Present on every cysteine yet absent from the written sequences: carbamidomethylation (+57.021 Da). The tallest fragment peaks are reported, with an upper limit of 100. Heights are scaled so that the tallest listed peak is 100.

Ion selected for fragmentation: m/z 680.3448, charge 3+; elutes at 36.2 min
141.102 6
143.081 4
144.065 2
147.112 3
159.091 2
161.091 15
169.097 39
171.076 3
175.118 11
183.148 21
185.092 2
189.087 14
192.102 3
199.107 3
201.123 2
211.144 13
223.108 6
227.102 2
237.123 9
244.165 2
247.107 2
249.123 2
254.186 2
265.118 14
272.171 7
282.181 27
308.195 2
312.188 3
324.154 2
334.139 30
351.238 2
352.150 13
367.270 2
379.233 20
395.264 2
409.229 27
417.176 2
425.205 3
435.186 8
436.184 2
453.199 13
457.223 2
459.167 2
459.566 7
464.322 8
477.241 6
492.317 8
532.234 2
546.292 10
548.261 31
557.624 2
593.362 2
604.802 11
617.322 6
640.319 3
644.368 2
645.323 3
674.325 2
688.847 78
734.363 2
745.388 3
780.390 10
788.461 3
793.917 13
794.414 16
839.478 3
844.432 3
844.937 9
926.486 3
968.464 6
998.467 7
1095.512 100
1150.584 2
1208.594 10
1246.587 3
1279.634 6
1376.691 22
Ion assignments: 175.118: y1 +R; 409.229: y3 +PH; 546.292: y4 +H; 617.322: y5 +A; 780.390: y6 +Y; 998.467: y8 +SM; 1095.512: y9 +P; 548.261: y9^2; 1208.594: y10 +L; 604.802: y10^2; 1279.634: y11 +A; 640.319: y11^2; 1376.691: y12 +P; 688.847: y12^2; 745.388: y13^2 +L; 793.917: y14^2 +P; 844.432: y15^2 +T; 189.087: b2 +TS; 352.150: b3 +Y; 453.199: b4 +T; 171.076: b2-18; 334.139: b3-18; 435.186: b4-18; 532.234: b5-18; 645.323: b6-18; 926.486: b9-18; 161.091: a2; 324.154: a3; 425.205: a4; 141.102: int PA-28; 169.097: int PA; 183.148: int PL-28; 185.092: int PS; 199.107: int TP; 211.144: int PL; 237.123: int YT-28; 247.107: int YT-18; 265.118: int YT; 282.181: int LPA; 308.195: int PLP; 312.188: int TPL; 379.233: int PLPA; 395.264: int LPAL; 492.317: int PLPAL; 794.414: y14^2 iso1
Top candidate: TSYTPLPALPSMYAHPHR
Confidence: 99%
Alternative assignments: none in contention
Modifications: none; Chemical formula: C93H139N25O25S; Calculated mass: 2038.0095 Da; Mass error: +1.5 ppm; Explained intensity: 86%; Backbone bonds with an ion: 14 of 17; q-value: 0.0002; Order not shown by the fragments: T1-S2, S11-M12, P16-H17

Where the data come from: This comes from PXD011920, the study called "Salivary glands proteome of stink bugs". Conditions of this sample: material: salivary glands (mature females); extract: soluble protein, trypsin digest. Enzymatic digestion was performed using trypsin. Instrument | Q Exactive Plus.